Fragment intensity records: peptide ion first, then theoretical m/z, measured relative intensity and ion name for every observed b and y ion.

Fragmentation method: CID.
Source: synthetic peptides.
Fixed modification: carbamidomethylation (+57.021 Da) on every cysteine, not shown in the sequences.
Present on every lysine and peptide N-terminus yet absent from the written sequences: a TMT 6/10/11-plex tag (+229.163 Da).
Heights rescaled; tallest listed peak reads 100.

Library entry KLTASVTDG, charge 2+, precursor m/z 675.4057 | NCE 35
    637.8896  100 (b8^2)
    529.8524  25 (b6^2)
    480.3181  24 (b5^2)
    580.3762  24 (b7^2)
    436.8021  9 (b4^2)
    587.4281  3 (b1)
    872.5970  3 (b4)
    959.6290  3 (b5)
    1058.6974  3 (b6)
    700.5121  2 (b2)
    801.5599  2 (b3)

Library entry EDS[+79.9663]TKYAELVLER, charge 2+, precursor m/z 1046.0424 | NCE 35
    474.2397  100 (b2)
    1617.8451  71 (y11)
    992.5411  56 (y8)
    629.3981  48 (y5)
    1450.8467  38 (y10)
    758.4407  29 (y6)
    829.4778  29 (y7)
    809.4261  28 (y11^2)
    1349.7991  28 (y9)
    725.9270  22 (y10^2)
    359.2128  21 (b1)
    1916.9658  17 (b12)
    516.3140  14 (y4)
    958.9866  14 (b12^2)
    1462.6868  13 (b8)
    788.3890  12 (b9^2)
    1333.6442  12 (b7)
    1674.8392  12 (b10)
    417.2456  11 (y3)
    866.9396  11 (y12^2)
    675.4031  10 (y9^2)
    837.9232  10 (b10^2)
    894.4653  10 (b11^2)
    1099.5437  10 (b5)
    731.8470  8 (b8^2)
    1262.6071  8 (b6)
    1732.8719  7 (y12)
    742.2858  6 (b4)
    641.2381  5 (b3)
    1575.7708  5 (b9)
    415.2425  4 (y7^2)
    667.3257  4 (b7^2)
    631.8071  3 (b6^2)
    304.1616  2 (y2)
    1787.9232  1 (b11)

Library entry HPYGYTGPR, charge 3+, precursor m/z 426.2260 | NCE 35
    367.2291  100 (b1)
    455.7245  93 (y8^2)
    650.3256  56 (y6)
    232.6446  17 (b2^2)
    342.6870  13 (b4^2)
    329.1932  10 (y3)
    314.1762  9 (b3^2)
    593.3042  7 (y5)
    813.3890  7 (y7)
    430.2408  4 (y4)
    474.7425  3 (b6^2)
    684.3667  3 (b4)
    175.1190  2 (y1)
    272.1717  2 (y2)
    464.2819  2 (b2)
    503.2532  2 (b7^2)
    627.3452  2 (b3)
    184.1182  1 (b1^2)
    297.1557  1 (y5^2)

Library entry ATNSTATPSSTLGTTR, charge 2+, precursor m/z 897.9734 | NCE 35
    876.4624  100 (b7)
    919.4843  67 (y9)
    775.4147  34 (b6)
    1020.5320  25 (y10)
    1091.5691  25 (y11)
    704.3776  21 (b5)
    1494.7395  19 (y15)
    1192.6168  17 (y12)
    1279.6488  17 (y13)
    516.2979  14 (b3)
    1393.6918  14 (y14)
    603.3300  13 (b4)
    301.2073  9 (b1)
    402.2550  8 (b2)
    1361.7109  6 (b12)
    1620.8278  6 (b15)
    648.3675  5 (y6)
    735.3995  5 (y7)
    747.8734  5 (y15^2)
    1060.5472  5 (b9)
    1248.6270  5 (b11)
    434.2358  4 (y4)
    547.3198  4 (y5)
    822.4316  4 (y8)
    1147.5792  3 (b10)
    1418.7324  3 (b13)
    1519.7802  2 (b14)
    640.3281  1 (y13^2)

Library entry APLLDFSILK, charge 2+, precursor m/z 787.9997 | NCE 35
    1274.7921  100 (y9)
    739.4551  90 (b5)
    836.5443  87 (y5)
    301.2073  39 (b1)
    489.3598  34 (y2)
    951.5712  32 (y6)
    376.2757  28 (y1)
    689.4759  25 (y4)
    624.4282  20 (b4)
    1199.7238  17 (b9)
    602.4438  15 (y3)
    1064.6553  15 (y7)
    511.3441  14 (b3)
    637.8997  12 (y9^2)
    1086.6396  11 (b8)
    886.5236  9 (b6)
    973.5556  9 (b7)
    398.2601  3 (b2)
    1177.7394  3 (y8)

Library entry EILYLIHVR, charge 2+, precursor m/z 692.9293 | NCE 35
    974.6124  100 (b6)
    861.5283  77 (b5)
    913.5618  62 (y7)
    359.2128  60 (b1)
    1026.6459  60 (y8)
    585.3809  51 (b3)
    800.4777  49 (y6)
    556.3393  47 (b7^2)
    748.4443  47 (b4)
    472.2969  43 (b2)
    637.4144  34 (y5)
    1111.6713  19 (b7)
    1210.7397  19 (b8)
    524.3303  17 (y4)
    411.2463  15 (y3)
    605.8735  15 (b8^2)
    274.1874  4 (y2)
    457.2845  2 (y7^2)
    513.8266  2 (y8^2)

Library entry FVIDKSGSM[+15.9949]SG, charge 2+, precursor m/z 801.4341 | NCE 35
    704.4180  100 (b4)
    898.4501  50 (y7)
    763.9181  41 (b10^2)
    646.8843  27 (b8^2)
    720.4020  25 (b9^2)
    476.3070  20 (b2)
    377.2386  18 (b1)
    1126.5612  15 (y9)
    574.8576  14 (b6^2)
    589.3911  14 (b3)
    531.3416  13 (b5^2)
    1225.6295  13 (y10)
    603.3683  12 (b7^2)
    1013.4771  12 (y8)
    1061.6759  6 (b5)
    613.3184  4 (y10^2)
    1148.7080  2 (b6)
    1292.7615  2 (b8)
    449.7287  1 (y7^2)
    507.2422  1 (y8^2)

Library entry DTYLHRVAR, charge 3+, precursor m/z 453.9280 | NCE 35
    508.2934  100 (y8^2)
    593.3325  74 (b8^2)
    345.2245  73 (y3)
    609.3082  39 (b3)
    722.3922  38 (b4)
    175.1190  36 (y1)
    430.2292  27 (b5^2)
    557.8140  24 (b7^2)
    446.2448  16 (b2)
    376.2379  15 (y6^2)
    319.6959  14 (y5^2)
    246.1561  6 (y2)
    859.4511  6 (b5)
    251.1664  5 (y4^2)
    501.3256  5 (y4)
    638.3845  3 (y5)
    751.4686  3 (y6)
    173.1159  2 (y3^2)
    457.7696  2 (y7^2)